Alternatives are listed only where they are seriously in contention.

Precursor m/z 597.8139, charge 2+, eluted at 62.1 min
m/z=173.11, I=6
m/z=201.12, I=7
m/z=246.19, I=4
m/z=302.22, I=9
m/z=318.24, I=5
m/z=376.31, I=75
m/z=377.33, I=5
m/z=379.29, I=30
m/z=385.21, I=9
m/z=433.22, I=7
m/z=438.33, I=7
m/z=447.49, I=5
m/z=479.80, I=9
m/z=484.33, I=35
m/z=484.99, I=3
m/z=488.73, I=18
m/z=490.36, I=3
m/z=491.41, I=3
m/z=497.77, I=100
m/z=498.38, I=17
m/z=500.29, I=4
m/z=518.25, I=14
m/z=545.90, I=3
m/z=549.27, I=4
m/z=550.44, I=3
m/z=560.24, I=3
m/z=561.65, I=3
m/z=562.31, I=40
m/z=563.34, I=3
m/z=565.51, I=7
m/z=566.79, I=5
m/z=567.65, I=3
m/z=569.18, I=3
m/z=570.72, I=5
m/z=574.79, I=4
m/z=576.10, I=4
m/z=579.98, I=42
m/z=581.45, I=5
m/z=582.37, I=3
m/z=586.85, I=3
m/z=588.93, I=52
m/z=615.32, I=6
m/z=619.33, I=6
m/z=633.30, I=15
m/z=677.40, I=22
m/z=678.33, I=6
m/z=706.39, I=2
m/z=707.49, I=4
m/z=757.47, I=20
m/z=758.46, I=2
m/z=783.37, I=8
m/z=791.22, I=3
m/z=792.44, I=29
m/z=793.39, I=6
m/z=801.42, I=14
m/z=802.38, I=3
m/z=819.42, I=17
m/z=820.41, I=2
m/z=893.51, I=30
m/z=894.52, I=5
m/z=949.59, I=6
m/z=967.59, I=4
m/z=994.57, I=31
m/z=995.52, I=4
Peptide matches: {"SITTDDWK[TMT6plex]": "99%"}
Modified residues: a TMT 6/10/11-plex tag on K8 | Formula: C50[13C]4H84N11[15N]O18 | Mass error: +0.1 ppm | Bonds covered: 6 of 7 | From protein: Leukotriene A-4 hydrolase (LTA4H, P09960) | Neutral mass: 1193.613 Da
Assignments: 173.11 a2; 201.12 b2; 302.22 b3; 376.31 y1; 377.33 y1 13C; 385.21 b4-H2O; 488.73 y6-H2O^2; 497.77 y6^2; 500.29 b5-H2O; 518.25 b5; 562.31 y2; 563.34 y2 13C; 588.93 precursor-H2O^2; 615.32 b6-H2O; 633.30 b6; 677.40 y3; 678.33 y3 13C; 792.44 y4; 793.39 y4 13C; 801.42 b7-H2O; 802.38 b7-H2O 13C; 819.42 b7; 820.41 b7 13C; 893.51 y5; 894.52 y5 13C; 994.57 y6; 995.52 y6 13C

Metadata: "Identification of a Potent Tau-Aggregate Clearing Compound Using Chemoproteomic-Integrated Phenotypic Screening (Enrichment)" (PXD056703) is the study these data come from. Material from Homo sapiens was analysed. The sample: strain: SH-SY5Y; material: cell lysate; extract: streptavidin enrichment of probe-labelled proteins. Enzyme used for proteolysis: trypsin. Precursors were fragmented using CID; instrument: Orbitrap Fusion Lumos. Fragment m/z values are accurate only to about 0.5.